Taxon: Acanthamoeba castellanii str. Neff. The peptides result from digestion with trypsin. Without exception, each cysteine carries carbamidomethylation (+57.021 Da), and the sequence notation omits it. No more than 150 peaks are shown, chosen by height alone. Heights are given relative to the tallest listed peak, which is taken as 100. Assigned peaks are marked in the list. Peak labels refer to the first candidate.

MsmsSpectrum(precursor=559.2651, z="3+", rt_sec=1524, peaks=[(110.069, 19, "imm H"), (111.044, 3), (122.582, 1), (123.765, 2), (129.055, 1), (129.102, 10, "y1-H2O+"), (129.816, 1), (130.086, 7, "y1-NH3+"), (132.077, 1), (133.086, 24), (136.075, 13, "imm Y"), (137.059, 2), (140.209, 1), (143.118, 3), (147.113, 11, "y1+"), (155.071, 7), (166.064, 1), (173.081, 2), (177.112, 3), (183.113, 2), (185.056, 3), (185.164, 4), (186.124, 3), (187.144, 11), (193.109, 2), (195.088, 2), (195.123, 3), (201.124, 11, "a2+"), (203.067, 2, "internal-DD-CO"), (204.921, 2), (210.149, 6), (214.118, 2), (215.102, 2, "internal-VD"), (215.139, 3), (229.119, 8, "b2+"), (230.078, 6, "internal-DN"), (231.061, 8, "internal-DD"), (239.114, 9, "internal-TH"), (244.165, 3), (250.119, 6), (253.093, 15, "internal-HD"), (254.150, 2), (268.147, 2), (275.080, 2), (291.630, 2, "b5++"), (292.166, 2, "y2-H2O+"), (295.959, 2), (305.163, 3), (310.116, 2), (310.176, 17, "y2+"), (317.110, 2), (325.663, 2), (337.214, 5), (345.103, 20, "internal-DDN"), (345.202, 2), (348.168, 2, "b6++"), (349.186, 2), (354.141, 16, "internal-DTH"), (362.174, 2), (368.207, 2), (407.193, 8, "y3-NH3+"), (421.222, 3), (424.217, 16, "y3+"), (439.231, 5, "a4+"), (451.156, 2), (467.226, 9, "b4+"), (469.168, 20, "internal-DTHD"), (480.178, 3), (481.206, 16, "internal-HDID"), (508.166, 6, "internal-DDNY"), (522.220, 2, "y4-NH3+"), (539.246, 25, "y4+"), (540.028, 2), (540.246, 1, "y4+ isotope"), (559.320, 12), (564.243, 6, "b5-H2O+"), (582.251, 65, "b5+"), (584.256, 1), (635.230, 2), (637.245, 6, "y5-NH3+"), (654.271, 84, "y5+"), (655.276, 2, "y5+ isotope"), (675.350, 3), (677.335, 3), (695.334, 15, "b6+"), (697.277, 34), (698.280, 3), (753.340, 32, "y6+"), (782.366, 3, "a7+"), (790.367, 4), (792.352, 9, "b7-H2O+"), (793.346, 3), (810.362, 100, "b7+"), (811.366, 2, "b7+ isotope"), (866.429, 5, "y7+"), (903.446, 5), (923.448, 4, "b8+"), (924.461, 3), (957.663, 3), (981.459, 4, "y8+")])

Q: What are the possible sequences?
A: {"IDTHDIDLVDDNYK": "high, 99%"}